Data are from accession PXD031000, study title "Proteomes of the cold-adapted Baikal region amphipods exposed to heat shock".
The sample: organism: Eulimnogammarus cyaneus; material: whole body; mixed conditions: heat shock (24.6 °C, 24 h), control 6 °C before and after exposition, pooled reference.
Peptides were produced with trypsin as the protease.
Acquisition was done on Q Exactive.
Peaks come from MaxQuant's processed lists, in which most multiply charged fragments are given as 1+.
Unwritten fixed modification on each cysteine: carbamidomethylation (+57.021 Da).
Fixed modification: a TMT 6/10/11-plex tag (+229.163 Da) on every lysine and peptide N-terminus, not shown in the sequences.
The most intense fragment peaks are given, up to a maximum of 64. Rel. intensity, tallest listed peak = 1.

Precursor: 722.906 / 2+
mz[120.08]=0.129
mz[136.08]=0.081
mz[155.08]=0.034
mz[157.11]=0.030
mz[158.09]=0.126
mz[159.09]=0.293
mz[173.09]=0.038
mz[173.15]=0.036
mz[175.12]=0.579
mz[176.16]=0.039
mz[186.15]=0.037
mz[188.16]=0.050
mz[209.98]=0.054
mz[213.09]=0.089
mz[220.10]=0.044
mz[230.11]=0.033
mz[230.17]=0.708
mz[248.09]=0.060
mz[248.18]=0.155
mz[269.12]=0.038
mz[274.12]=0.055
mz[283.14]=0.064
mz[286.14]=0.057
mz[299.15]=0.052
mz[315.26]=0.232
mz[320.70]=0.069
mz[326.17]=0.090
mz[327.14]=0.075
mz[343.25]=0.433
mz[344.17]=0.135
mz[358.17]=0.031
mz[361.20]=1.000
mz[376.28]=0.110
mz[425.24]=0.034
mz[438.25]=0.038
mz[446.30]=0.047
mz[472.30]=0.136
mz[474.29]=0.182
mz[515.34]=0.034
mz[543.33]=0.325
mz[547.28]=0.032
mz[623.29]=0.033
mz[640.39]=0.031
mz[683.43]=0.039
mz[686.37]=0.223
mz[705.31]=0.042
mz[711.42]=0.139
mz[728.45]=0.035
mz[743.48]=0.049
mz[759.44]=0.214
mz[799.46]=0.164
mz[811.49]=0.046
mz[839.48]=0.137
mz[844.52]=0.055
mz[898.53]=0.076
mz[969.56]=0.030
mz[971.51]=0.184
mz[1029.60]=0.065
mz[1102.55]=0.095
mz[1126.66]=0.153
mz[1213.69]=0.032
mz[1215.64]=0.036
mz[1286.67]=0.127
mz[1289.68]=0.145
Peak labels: 175.12 y1 +R, 547.28 y5, 759.44 y7 +IV, 971.51 y9 +PD, 1102.55 y10 +M, 343.25 b1 +L, 474.29 b2 +M, 686.37 b4 +PD, 799.46 b5 +I, 898.53 b6 +V, 969.56 b7 +A, 157.11 y1-H2O, 158.09 y1-NH3, 358.17 y3-NH3, 315.26 a1, 446.30 a2, 326.17 PDI internal, 425.24 PDIV internal, 230.17 cleaved tag
What it could be:
1) LMPDIVATAER - confident, 99%
Modified residues: only the fixed ones | Formula: C60[13C]4H110N15[15N]O19S | Monoisotopic mass: 1443.7958 Da | Intensity explained: 44% | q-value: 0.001